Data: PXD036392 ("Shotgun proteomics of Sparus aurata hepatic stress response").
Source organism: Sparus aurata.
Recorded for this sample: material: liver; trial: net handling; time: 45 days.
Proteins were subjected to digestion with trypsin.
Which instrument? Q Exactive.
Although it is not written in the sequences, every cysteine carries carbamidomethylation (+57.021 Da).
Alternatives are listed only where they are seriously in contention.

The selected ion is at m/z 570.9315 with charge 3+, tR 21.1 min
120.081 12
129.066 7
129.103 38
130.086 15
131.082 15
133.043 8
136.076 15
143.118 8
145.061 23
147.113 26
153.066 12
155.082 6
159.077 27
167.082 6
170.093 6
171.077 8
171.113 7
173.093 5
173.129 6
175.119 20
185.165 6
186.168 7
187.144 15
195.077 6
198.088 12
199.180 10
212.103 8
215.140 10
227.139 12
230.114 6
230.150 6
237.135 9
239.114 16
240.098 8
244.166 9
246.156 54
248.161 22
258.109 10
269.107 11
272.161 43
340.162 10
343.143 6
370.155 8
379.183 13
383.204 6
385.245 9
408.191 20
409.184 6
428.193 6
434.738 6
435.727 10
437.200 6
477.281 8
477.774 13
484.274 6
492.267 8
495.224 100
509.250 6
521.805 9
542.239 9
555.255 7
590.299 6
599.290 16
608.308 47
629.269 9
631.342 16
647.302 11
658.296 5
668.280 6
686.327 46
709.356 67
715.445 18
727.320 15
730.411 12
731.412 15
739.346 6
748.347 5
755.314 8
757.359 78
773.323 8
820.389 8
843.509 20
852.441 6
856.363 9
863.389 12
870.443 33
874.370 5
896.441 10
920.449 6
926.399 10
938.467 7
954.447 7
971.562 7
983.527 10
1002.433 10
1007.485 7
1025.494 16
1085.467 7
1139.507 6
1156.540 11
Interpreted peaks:
| m/z | ion |
|---|---|
| 147.113 | y1 |
| 248.161 | y2 |
| 408.191 | y3 |
| 495.224 | y4 |
| 608.308 | y5 |
| 709.356 | y6 |
| 938.467 | y8 |
| 1025.494 | y9 |
| 1156.540 | y10 |
| 647.302 | y11^2+ |
| 748.347 | y13^2+ |
| 145.061 | b2 |
| 555.255 | b6 |
| 773.323 | b8 |
| 874.370 | b9 |
| 1002.433 | b10 |
| 129.103 | y1-H2O |
| 130.086 | y1-NH3 |
| 230.150 | y2-H2O |
| 590.299 | y5-H2O |
| 820.389 | y7-NH3 |
| 920.449 | y8-H2O |
| 1007.485 | y9-H2O |
| 1139.507 | y10-NH3 |
| 739.346 | y13-H2O^2+ |
| 198.088 | b3-H2O |
| 668.280 | b7-H2O |
| 755.314 | b8-H2O |
| 856.363 | b9-H2O |
| 1085.467 | b11-H2O |
| 340.162 | int. TTH |
| 370.155 | int. THM |
| 133.043 | imm. C(cam) |
Interpretation: GSATTHMSTQTISCTK (very high, 99%)
Mods: only the fixed ones; Mass error: +0.8 ppm; Residues whose order the peaks leave open: G1-S2